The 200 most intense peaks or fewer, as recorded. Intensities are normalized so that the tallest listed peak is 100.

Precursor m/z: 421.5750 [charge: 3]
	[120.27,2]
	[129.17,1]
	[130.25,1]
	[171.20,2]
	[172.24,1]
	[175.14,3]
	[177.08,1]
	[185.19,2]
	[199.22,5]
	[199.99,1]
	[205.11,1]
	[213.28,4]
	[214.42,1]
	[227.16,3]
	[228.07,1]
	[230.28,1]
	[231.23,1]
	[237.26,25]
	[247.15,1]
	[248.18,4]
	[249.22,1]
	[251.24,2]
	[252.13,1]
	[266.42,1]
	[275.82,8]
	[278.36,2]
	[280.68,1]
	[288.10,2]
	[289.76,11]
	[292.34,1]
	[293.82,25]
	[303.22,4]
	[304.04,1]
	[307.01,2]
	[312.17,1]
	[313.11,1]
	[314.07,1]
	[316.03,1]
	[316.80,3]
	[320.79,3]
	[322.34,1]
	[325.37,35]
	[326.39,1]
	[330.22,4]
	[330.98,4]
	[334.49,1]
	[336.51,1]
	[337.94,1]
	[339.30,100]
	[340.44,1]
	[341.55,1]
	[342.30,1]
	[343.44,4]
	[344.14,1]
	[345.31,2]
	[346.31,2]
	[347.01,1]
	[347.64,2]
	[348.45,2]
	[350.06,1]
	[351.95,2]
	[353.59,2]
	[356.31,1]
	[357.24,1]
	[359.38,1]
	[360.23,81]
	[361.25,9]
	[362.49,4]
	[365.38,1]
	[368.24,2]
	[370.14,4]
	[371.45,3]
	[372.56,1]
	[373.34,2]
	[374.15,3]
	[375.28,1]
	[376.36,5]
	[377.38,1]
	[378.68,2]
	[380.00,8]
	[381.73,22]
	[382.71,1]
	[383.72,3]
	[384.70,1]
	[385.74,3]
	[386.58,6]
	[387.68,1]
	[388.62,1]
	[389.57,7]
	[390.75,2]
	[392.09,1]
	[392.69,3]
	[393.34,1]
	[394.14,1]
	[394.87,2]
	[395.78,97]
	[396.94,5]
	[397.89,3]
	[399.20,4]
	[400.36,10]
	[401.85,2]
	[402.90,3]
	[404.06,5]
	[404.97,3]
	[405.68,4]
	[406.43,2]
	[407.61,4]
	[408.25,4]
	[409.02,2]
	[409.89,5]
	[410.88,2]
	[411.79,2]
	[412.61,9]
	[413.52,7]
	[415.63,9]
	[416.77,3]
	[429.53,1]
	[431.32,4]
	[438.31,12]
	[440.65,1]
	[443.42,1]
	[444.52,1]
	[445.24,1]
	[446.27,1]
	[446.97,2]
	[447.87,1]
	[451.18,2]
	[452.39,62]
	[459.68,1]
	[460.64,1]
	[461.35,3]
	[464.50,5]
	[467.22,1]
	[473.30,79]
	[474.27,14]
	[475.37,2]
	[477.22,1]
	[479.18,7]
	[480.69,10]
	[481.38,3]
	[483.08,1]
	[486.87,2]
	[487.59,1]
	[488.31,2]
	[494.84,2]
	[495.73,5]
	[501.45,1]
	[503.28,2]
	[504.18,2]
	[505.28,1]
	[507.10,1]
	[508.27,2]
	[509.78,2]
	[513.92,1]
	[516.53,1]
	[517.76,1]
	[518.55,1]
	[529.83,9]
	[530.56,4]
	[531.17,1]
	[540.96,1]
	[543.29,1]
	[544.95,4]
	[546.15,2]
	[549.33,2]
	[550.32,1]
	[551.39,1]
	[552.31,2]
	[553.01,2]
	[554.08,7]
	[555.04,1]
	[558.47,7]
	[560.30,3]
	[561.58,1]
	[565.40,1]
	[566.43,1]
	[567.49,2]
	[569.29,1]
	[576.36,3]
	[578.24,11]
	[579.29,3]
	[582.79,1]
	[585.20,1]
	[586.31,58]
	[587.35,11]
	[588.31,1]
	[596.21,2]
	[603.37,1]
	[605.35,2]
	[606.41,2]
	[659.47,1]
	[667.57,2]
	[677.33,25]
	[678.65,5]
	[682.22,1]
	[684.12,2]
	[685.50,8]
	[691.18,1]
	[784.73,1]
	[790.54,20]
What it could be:
#1 FGHHVVIIGQR | very high
PTMs: none
Chemical formula: C58H91N19O13
Theoretical neutral mass: 1261.7044 Da
Precursor error: -1.0 ppm
Matched intensity: 60%
Bonds covered: 8 of 10
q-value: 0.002
Protein: 40S ribosomal protein S7 (PAPYR_4824, A0ABQ8UJ93)
Protein positions: 88-98
Species: Paratrimastix pyriformis
Precursor neutral mass: 1261.703 Da
What each peak is:
175.14: y1+
237.26: y4++
289.76: b5++
293.82: y5++
303.22: y2+
339.30: b6++
360.23: y3+
361.25: y3+ isotope
395.78: b7++
415.63: p-H2O+++
452.39: b8++
473.30: y4+
474.27: y4+ isotope
479.18: b4+
480.69: b9++
529.83: y9++
578.24: b5+
579.29: b5+ isotope
586.31: y5+
587.35: y5+ isotope
677.33: b6+
685.50: y6+
790.54: b7+

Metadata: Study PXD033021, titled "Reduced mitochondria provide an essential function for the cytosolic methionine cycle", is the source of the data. Species: Paratrimastix pyriformis. The sample: material: cells; tmt channels: differential centrifugation subcellular fractions (LOPIT). enzyme=trypsin. Peptides were fragmented with CID and the spectra were recorded on Orbitrap Fusion. Low-resolution MS/MS; allow 0.5 m/z on fragment masses.